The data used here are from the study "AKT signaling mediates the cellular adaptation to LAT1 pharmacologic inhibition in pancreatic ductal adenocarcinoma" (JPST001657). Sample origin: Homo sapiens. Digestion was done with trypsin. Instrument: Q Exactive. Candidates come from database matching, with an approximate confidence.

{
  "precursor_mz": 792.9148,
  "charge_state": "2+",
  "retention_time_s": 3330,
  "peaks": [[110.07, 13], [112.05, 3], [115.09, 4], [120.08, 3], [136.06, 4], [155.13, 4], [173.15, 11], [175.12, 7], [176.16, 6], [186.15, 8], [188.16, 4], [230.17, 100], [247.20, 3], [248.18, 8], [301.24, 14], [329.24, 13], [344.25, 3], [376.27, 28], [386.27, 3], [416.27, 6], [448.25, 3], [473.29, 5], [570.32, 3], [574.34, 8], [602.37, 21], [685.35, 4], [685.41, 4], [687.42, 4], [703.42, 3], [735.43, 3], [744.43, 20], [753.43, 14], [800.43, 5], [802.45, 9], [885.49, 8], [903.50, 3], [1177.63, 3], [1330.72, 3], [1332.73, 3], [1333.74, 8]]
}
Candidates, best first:
- (+229.16)-VSGTLDT(+79.97)PEK(+229.16): high
Modifications: a TMT 6/10/11-plex tag on the N-terminus, phosphorylation on T7 and a TMT 6/10/11-plex tag on K10; Chemical formula: C60[13C]8H116N13[15N]2O25P; Monoisotopic mass: 1583.8213 Da; Mass error: -4.0 ppm; Share of listed intensity explained: 59%; Cleavages seen: 8 of 9; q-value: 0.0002; Source protein: MKI67 FHA domain-interacting nucleolar phosphoprotein (NIFK, Q9BYG3); Residues: 217-226; Measured neutral mass: 1583.815 Da
Peak identities:
230.17 cleaved tag
301.24 a(1)
329.24 b(1)
376.27 y(1)
416.27 b(2)
473.29 b(3)
574.34 b(4)
602.37 y(3)
685.41 y(4)-H3PO4
687.42 b(5)
800.43 y(5)-H3PO4
802.45 b(6)
885.49 b(7)-H3PO4